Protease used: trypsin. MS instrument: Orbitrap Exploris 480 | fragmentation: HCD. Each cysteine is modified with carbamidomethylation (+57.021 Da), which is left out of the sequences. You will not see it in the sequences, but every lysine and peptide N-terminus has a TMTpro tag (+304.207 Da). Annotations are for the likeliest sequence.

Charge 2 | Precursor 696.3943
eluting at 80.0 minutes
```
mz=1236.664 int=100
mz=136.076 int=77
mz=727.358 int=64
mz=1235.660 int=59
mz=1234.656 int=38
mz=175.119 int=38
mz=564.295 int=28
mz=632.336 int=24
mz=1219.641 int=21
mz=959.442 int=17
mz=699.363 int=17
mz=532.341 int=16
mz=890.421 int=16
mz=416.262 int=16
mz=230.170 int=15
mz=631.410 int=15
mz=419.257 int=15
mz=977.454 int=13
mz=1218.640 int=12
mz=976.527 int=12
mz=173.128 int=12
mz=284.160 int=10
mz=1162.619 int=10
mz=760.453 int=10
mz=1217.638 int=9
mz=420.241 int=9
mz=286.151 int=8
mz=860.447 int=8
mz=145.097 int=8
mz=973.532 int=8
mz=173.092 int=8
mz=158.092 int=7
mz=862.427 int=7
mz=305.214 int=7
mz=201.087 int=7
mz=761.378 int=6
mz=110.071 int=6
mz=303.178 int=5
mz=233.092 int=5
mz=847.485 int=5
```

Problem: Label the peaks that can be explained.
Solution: 175.119 is y(1) +R, 303.178 is y(2) +Q, 416.262 is y(3) +L, 632.336 is y(5) +SE, 761.378 is y(6) +E, 860.447 is y(7) +V, 973.532 is y(8) +L, 419.257 is b(1) +N, 532.341 is b(2) +L, 631.410 is b(3) +V, 760.453 is b(4) +E, 847.485 is b(5) +S, 976.527 is b(6) +E, 158.092 is y(1)-NH3, 286.151 is y(2)-NH3, 305.214 is whole tag

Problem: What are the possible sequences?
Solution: NLVESELQR
Confidence: 0.99
Other candidates: none close

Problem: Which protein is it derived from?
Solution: Coiled-coil and C2 domain-containing protein 1A (CC2D1A, Q6P1N0), residues 940 to 948.

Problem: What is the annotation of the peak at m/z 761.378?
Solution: The ion y(6) accounts for m/z 761.378: the last 6 residues (ESELQR), charge 1+.

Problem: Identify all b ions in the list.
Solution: b1, b2, b3, b4, b5 and b6.

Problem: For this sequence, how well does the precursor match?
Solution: From the calculated m/z, 696.3943, an error of 0.0 ppm follows.